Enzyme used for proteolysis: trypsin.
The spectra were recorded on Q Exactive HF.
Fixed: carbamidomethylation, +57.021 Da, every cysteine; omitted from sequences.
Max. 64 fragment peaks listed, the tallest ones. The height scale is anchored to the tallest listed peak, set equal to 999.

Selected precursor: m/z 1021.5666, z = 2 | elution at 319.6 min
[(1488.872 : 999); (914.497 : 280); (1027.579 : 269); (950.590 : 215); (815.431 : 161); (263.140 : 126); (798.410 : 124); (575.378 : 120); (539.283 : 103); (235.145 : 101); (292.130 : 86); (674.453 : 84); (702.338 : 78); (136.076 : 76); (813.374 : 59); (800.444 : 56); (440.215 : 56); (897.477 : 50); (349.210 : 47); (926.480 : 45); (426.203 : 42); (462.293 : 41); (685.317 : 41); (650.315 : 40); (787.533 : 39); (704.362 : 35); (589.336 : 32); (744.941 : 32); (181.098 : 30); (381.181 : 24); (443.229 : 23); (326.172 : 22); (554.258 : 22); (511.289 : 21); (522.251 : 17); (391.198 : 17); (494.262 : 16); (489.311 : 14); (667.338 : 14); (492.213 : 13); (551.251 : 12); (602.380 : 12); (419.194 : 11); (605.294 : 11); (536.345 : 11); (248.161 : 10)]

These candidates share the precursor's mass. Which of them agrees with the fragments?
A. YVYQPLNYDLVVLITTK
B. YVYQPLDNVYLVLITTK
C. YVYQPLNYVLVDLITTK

B, that is, YVYQPLDNVYLVLITTK. How many b and y ions match? 10 for A, 12 for B and 9 for C.

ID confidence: 99%
Matched peaks:
136.08 Imm-Y
235.15 a2
248.16 y2
263.14 b2
292.13 int. YQ
326.17 int. PLD
349.21 y3
391.20 int. VYQ
426.20 b3
440.22 int. PLDN
462.29 y4
489.31 int. YLVL
492.21 int. DNVY
539.28 int. PLDNV
554.26 b4
575.38 y5
674.45 y6
744.94 y13^2+
787.53 y7
950.59 y8
1488.87 y13